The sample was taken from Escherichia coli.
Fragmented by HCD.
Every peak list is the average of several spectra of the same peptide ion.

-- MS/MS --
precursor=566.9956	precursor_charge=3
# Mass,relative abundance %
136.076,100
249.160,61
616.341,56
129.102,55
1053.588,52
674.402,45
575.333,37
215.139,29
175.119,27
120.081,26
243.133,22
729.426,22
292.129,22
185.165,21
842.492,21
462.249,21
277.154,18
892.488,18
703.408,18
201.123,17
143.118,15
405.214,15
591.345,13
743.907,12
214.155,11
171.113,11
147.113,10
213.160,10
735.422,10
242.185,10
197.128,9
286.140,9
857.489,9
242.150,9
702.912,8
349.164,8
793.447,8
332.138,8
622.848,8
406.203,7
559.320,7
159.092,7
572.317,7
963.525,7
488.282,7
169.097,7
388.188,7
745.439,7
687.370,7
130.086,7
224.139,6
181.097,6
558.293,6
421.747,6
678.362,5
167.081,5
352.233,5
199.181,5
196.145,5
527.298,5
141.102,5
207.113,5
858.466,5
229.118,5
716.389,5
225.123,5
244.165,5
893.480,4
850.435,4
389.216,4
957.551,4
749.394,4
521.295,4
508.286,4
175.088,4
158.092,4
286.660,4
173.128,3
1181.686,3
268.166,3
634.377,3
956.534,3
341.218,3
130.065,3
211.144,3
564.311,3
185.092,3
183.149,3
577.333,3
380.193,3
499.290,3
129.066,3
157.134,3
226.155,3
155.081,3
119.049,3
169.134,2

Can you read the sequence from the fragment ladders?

Converting the precursor at m/z 566.9956 (3+) to neutral mass gives 1697.965 Da.

The y series is read from the C-terminus and starts from water plus a proton (19.018):
y1 175.119: +156.101 = R
y? 349.164: +174.045 = a gap that could be A + C, or S + S
y? 462.249: +113.085 = L/I
y? 575.333: +113.084 = L/I
y? 674.402: +99.069 = V
y? 745.439: +71.037 = A
y? 842.492: +97.053 = P
y? 956.534: +114.042 = N
y? 1053.588: +97.054 = P
y? 1181.686: +128.098 = K
Mass difference, last y ion to MH+: 517.29 = a gap of unknown composition

Beginning at a proton (1.007), read the b ions from the N-terminus:
b2 277.154: +276.147 = a gap that could be L/I + Y
b3 405.214: +128.060 = Q
b? 857.489: +452.275 = a gap of unknown composition

Joining the ladders at b 405.214 and y 1181.686: 113.08 = L/I

Result: <276.147>QLKPNPAVLL<174.045>R, incomplete where a mass is shown. Leu and Ile weigh the same, so both are written L.

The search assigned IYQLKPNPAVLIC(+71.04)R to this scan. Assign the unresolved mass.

276.147 = IY (calculated 276.147)
174.045 = C(+71.04) (calculated 174.046)
The whole peptide comes to 1697.965 Da, against 1697.965 measured.

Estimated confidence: 99%
Assigned peaks:
175.119  y1
349.164  y2
175.088  y2 2+
462.249  y3
575.333  y4
674.402  y5
745.439  y6
842.492  y7
421.747  y7 2+
956.534  y8
1053.588  y9
527.298  y9 2+
1181.686  y10
591.345  y10 2+
793.447  y13 2+
277.154  b2
405.214  b3
857.489  b7
158.092  y1-NH3
332.138  y2-NH3
703.408  y12-NH3 2+
388.188  b3-NH3
249.160  a2
141.102  PA-CO internal
143.118  AV-CO internal
169.097  PA internal
171.113  AV internal
185.165  VL-CO internal
213.160  VL internal
214.155  QL-CO internal
226.155  KP internal
242.150  QL internal
242.185  LK internal
268.166  PAV internal
292.129  YQ internal
380.193  PNPA internal
136.076  immonium Y